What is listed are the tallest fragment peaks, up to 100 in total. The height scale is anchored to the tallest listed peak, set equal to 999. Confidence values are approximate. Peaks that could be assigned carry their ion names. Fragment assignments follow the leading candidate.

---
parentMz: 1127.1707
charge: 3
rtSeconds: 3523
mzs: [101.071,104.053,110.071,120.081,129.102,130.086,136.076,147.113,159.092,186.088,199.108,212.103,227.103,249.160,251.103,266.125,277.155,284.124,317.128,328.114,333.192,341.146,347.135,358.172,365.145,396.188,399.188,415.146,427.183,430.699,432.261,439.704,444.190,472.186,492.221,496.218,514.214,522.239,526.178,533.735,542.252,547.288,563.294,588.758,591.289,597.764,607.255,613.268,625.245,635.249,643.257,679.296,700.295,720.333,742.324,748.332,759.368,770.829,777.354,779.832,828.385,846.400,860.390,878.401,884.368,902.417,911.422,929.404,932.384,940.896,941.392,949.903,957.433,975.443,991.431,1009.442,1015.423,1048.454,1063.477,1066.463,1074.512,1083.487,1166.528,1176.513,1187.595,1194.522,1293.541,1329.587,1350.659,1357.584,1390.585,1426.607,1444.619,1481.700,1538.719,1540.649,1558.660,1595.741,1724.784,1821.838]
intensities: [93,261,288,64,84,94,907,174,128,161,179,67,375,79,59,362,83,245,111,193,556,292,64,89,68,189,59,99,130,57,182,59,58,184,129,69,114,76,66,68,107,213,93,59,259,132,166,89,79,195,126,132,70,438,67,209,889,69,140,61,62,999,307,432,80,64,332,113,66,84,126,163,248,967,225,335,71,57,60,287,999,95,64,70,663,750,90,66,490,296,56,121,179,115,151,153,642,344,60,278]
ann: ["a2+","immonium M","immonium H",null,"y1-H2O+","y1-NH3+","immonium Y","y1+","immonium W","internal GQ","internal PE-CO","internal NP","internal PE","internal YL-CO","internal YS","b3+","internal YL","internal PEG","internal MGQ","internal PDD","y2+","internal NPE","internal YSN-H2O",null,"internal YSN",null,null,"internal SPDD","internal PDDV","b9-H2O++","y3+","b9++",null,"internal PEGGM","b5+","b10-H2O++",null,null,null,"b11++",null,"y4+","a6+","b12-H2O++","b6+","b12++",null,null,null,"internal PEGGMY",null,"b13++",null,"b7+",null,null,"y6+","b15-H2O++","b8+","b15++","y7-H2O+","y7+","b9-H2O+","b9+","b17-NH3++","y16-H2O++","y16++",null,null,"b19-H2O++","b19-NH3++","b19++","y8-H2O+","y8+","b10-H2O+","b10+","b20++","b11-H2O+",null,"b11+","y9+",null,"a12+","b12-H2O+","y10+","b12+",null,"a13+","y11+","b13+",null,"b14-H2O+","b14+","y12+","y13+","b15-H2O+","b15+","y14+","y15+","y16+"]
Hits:
* AGHPEVEGTMGQYSNPEGGMYLVESPDDVWK	99%
Chemical formula: C147H215N37O51S2
Monoisotopic mass: 3378.4809 Da
Error: +2.8 ppm
Backbone bonds with an ion: 26 of 30
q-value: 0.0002
Measured neutral mass: 3378.490 Da
Cleavage: one end was not made by the enzyme
Residues whose order the peaks leave open: A1-H3, P4-E5, P26-D27

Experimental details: Enzyme: trypsin. Frag. method: HCD.